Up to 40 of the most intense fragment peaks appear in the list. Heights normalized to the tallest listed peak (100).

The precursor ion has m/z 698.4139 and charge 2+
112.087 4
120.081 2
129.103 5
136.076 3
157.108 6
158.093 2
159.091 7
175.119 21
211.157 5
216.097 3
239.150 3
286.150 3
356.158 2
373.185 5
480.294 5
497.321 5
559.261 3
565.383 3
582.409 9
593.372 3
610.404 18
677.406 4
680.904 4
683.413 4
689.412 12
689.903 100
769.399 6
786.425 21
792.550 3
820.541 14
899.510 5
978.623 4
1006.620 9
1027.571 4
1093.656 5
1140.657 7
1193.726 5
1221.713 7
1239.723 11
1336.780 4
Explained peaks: immonium R-NH3 (112.09), y1-H2O (157.11), y1-NH3 (158.09), immonium W (159.09), y1 (175.12), int(SQ) (216.10), b2-NH3 (239.15), y2-NH3 (286.15), y3-NH3 (373.19), b4-NH3 (480.29), b4 (497.32), y4-NH3 (559.26), a5 (582.41), b5-NH3 (593.37), b5 (610.40), prec-H2O++ (689.41), prec-NH3++ (689.90), y6-NH3 (769.40), y6 (786.43), a7 (792.55), b7 (820.54), y7 (899.51), a8 (978.62), b8 (1006.62), y8 (1027.57), b9 (1093.66), y9 (1140.66), b10 (1221.71), y10 (1239.72)
Shortlist:
1. RVLQIPLWSQR: 0.99
Error: -1.0 ppm
Intensity explained: 88%
Backbone bonds with an ion: 9 of 10
Neutral mass: 1394.813 Da

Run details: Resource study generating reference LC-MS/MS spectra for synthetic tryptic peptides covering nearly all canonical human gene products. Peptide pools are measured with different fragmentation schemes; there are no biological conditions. Conditions of this sample: run type: standard. Spectra were acquired by HCD fragmentation. No biological sample was used; the peptides were synthesised.